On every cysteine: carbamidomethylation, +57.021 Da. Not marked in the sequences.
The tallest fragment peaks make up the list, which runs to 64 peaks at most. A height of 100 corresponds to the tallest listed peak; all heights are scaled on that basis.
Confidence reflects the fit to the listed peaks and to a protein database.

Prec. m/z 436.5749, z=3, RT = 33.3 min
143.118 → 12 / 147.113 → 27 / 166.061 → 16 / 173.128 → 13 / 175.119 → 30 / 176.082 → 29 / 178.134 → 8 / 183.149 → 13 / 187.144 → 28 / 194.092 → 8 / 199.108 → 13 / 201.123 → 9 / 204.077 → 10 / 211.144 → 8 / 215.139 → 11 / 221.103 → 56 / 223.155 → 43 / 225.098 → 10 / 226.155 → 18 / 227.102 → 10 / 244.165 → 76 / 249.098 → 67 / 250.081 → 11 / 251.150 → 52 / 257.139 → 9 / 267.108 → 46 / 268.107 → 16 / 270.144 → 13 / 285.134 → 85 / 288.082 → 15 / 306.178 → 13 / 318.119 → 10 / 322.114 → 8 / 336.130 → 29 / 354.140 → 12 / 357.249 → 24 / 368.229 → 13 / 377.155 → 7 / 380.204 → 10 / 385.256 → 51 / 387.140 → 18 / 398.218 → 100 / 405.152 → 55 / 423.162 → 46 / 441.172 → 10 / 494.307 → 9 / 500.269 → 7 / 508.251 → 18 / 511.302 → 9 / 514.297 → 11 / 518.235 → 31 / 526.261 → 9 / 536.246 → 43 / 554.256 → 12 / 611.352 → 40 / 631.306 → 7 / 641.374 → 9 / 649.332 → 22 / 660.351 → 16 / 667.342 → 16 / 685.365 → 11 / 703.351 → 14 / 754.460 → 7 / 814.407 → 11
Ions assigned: 147.11 -> y1; 244.17 -> y2; 357.25 -> y3; 494.31 -> y4; 641.37 -> y5; 754.46 -> y6; 267.11 -> b2; 354.14 -> b3; 441.17 -> b4; 554.26 -> b5; 667.34 -> b6; 814.41 -> b7; 226.16 -> y2-H2O; 249.10 -> b2-H2O; 336.13 -> b3-H2O; 423.16 -> b4-H2O; 536.25 -> b5-H2O; 649.33 -> b6-H2O; 526.26 -> a5; 398.22 -> internal-LFH; 511.30 -> internal-LLFH
Top candidate: EHSSLLFHLPK (confidence 99%)
Mods: none | Molecular formula: C61H94N16O16 | Calculated monoisotopic mass: 1306.7034 Da | Precursor error: -0.4 ppm | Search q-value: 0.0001 | Source protein: Omega-hydroxypalmitate O-feruloyl transferase (MMYC01_204046, A0A175VTY6) | Position in protein: 236-246 | Observed mass: 1306.703 Da

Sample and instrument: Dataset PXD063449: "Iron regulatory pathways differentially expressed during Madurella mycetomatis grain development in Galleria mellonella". Species of origin: Madurella mycetomatis. Experimental condition: strain: MM55; material: mycelia; treatment: iron limitation; time: 7 days; medium: iron-deplete yeast nitrogen base with glucose and glutamine, pH 6.5; extract: SDS lysate, FASP tryptic digest. Digestion: trypsin. The measurements used Q Exactive as the mass spectrometer and HCD for fragmentation.